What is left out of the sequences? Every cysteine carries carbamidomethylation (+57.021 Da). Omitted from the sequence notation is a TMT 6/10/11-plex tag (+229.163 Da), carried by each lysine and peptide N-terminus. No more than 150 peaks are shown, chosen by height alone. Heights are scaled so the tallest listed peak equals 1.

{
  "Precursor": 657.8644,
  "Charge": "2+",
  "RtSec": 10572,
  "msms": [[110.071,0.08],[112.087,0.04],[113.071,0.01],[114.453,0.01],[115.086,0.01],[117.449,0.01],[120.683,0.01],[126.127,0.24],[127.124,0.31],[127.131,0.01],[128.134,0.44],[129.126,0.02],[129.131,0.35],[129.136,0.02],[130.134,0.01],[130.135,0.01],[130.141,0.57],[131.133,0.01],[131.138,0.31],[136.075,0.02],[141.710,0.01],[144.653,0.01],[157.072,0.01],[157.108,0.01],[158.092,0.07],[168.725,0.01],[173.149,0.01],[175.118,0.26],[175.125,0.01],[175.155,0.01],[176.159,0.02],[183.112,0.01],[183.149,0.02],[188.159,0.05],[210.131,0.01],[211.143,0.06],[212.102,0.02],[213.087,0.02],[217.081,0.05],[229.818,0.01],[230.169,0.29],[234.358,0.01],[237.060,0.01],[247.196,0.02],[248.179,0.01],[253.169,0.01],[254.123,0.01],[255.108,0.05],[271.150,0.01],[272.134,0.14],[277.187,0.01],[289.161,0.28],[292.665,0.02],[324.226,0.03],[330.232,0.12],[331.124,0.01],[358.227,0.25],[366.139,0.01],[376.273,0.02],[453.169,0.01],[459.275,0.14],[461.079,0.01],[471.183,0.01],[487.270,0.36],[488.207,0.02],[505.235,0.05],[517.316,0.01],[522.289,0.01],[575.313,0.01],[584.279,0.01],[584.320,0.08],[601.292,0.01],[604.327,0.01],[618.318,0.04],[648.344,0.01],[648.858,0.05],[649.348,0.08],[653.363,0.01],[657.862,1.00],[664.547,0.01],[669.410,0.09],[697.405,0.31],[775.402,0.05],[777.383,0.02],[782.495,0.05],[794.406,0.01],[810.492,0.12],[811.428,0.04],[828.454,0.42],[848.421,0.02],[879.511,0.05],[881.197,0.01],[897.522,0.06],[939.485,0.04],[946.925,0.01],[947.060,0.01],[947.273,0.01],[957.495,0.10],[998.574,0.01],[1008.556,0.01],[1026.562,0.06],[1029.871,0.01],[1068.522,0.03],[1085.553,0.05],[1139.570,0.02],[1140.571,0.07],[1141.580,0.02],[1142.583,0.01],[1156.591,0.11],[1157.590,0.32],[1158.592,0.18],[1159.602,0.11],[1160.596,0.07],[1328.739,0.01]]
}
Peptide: QEPLISENR
P(correct): 99%
Other candidates: none close
Modifications: only the fixed ones; Theoretical neutral mass: 1313.7142 Da; Precursor mass error: +0.0 ppm; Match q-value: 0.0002; Precursor neutral mass: 1313.714 Da
Peaks accounted for:
y1	175.118
y2	289.161
y4	505.235
y5	618.318
y7	828.454
y8	957.495
b1	358.227
b2	487.270
b3	584.320
b4	697.405
b5	810.492
b6	897.522
b7	1026.562
y1-H2O	157.108
y1-NH3	158.092
y2-H2O	271.150
y2-NH3	272.134
y4-NH3	488.207
y5-NH3	601.292
y7-NH3	811.428
y8-H2O	939.485
b6-H2O	879.511
b7-H2O	1008.556
a1	330.232
a2	459.275
a4	669.410
a5	782.495
a7	998.574
precursor-H2O²⁺	648.858
precursor-NH3²⁺	649.348
precursor²⁺	657.862
internal PL-CO	183.149
internal PL	211.143
internal SE	217.081
internal PLI	324.226
internal SEN	331.124
immonium R-NH3	112.087
whole tag	230.169
tag reporter	126.127
tag reporter	127.124
tag reporter	127.131
tag reporter	128.134
tag reporter	129.126
tag reporter	129.131
tag reporter	129.136
tag reporter	130.134
tag reporter	130.135
tag reporter	130.141
tag reporter	131.133
tag reporter	131.138

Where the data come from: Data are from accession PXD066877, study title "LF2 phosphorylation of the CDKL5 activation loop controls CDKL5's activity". Biological source: Chlamydomonas reinhardtii. Cleavage enzyme: trypsin. Fragmentation was carried out by HCD.